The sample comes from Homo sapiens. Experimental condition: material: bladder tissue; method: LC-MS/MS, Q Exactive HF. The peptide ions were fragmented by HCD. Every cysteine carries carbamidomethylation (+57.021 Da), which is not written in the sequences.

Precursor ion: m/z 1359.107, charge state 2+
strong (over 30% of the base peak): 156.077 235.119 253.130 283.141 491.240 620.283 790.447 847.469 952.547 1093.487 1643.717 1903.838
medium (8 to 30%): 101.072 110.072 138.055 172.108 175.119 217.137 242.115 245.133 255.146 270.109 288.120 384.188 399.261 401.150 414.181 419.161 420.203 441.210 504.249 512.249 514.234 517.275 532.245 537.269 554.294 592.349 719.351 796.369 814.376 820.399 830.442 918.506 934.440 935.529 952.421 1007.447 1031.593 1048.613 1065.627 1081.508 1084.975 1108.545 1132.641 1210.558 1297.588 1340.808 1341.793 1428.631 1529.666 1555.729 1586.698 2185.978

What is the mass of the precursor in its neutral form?
2716.199 Da, found by subtracting 1.00728 from the m/z and multiplying the difference by 2.

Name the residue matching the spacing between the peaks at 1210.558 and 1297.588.
A gap of 87.030 fits serine (S), residue mass 87.032.

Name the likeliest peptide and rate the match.
* MIEGTPGQPYGGTMSEFNTVEANMR	99%

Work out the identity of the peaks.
{"y1+": 175.119, "y3+": 420.203, "y4+": 491.240, "y5+": 620.283, "y6+": 719.351, "y7+": 820.399, "y8+": 934.440, "y9+": 1081.508, "y10+": 1210.558, "y11+": 1297.588, "y12+": 1428.631, "y13+": 1529.666, "y14+": 1586.698, "y15+": 1643.717, "y17+": 1903.838, "y17++": 952.421, "y20+": 2185.978, "y20++": 1093.487, "b2+": 245.133, "b5+": 532.245, "b8+": 814.376, "y18-H2O++": 1007.447, "y20-NH3++": 1084.975, "b5-H2O+": 514.234, "b8-H2O+": 796.369, "a2+": 217.137, "a5+": 504.249, "internal-EGT-H2O": 270.109, "internal-PGQ": 283.141, "internal-EGT": 288.120, "internal-TPGQ": 384.188, "Imm-Q": 101.072}

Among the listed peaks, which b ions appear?
b2, b5 and b8.